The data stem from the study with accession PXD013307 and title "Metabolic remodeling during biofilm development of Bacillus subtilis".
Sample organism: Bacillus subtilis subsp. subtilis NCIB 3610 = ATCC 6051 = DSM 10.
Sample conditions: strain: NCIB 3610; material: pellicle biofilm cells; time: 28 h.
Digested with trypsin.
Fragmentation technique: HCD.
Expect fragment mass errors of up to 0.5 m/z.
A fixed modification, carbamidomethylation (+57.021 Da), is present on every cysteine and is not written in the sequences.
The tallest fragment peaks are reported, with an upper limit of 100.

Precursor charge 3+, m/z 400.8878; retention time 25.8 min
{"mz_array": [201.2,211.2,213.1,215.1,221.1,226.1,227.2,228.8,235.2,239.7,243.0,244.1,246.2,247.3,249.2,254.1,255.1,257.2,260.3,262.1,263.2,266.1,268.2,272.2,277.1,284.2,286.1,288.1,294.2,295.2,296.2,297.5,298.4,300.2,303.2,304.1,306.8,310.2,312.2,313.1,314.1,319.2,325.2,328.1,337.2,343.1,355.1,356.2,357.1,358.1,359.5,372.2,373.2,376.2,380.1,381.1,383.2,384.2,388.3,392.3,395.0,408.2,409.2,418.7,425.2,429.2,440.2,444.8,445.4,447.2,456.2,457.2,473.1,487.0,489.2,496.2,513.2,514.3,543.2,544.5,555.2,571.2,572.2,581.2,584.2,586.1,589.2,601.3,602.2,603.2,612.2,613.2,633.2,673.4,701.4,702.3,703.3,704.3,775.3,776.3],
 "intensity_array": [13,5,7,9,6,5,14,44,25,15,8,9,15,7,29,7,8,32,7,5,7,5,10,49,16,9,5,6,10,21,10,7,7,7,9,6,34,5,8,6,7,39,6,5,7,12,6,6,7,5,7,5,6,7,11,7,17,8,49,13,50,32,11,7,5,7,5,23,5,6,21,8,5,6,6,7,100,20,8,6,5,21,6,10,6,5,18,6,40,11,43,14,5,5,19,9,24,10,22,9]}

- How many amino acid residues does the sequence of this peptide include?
  Its length is 11 residues.

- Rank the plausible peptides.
  QAILYVGHGSR
ID confidence: 99%

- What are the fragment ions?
  y2 at 262.1; y3 at 319.2; y4 at 456.2; y4++ at 228.8; y5 at 513.2; y5++ at 257.2; y6 at 612.2; y6++ at 306.8; y7 at 775.3; y7++ at 388.3; y8++ at 444.8; b5 at 589.2; y2-H2O at 244.1; b4-H2O at 408.2; b5++ or b3-H2O at 295.2; parent-H2O+++ at 395.0; y4 13C at 457.2; y5 13C at 514.3; y6 13C at 613.2; y7 13C at 776.3

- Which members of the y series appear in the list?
  y2, y3, y4, y5, y6, y7 and y8.